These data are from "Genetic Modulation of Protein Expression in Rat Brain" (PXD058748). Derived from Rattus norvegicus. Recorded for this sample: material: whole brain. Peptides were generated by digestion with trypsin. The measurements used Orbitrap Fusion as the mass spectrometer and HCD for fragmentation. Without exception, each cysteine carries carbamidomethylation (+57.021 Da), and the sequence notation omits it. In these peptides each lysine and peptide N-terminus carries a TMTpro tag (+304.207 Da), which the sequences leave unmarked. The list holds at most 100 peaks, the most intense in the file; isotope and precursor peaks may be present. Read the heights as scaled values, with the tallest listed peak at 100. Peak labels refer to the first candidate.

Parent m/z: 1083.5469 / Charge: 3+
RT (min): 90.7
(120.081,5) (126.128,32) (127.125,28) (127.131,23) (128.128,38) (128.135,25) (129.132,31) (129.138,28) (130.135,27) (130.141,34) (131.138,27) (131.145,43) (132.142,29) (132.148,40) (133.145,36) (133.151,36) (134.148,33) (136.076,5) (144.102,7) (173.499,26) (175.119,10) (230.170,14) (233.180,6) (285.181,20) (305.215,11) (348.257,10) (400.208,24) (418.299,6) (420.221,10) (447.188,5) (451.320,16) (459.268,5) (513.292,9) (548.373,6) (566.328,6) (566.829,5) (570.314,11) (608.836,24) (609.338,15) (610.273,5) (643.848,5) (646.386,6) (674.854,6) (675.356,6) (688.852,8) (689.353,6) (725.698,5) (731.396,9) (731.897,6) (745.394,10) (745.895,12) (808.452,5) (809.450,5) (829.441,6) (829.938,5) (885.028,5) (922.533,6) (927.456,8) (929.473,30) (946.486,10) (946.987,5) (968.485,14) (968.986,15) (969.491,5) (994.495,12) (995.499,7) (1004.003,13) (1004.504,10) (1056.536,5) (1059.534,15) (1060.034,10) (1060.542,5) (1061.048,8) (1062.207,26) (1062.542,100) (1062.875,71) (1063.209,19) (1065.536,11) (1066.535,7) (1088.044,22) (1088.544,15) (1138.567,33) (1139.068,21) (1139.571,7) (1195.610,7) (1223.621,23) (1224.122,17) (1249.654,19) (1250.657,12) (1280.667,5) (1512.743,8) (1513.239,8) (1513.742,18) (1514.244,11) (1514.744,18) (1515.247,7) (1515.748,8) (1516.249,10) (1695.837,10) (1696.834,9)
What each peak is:
120.08: imm F
126.13: tag reporter
127.13: tag reporter
127.13: tag reporter
128.13: tag reporter
128.14: tag reporter
129.13: tag reporter
129.14: tag reporter
130.14: tag reporter
130.14: tag reporter
131.14: tag reporter
131.15: tag reporter
132.14: tag reporter
132.15: tag reporter
133.15: tag reporter
133.15: tag reporter
134.15: tag reporter
136.08: imm Y
175.12: y1+
305.22: whole tag
420.22: y4+
646.39: b4+
809.45: b5+
922.53: b6+
994.50: y9+
995.50: y9+ isotope
1062.21: parent-CH4SO+++
1065.54: y10+
1066.54: y10+ isotope
1249.65: y12+
1250.66: y12+ isotope
1695.84: y16+
1696.83: y16+ isotope
What it could be:
1. GQGVYLGM(ox)PGCLPAYDALAGQFIEASSR - probable
Modifications: oxidation on M8
Chemical formula: C137[13C]7H223N35[15N]2O44S2
Theoretical neutral mass: 3247.5967 Da
Error: +6.8 ppm
Matched intensity: 43%
Backbone bonds with an ion: 9 of 27
Protein match: Endoplasmic reticulum resident protein 29 (Erp29, P52555)
Order not shown by the fragments: G1-V4, G7-L12, P13-D16, A17-L18, G20-E24, A25-S27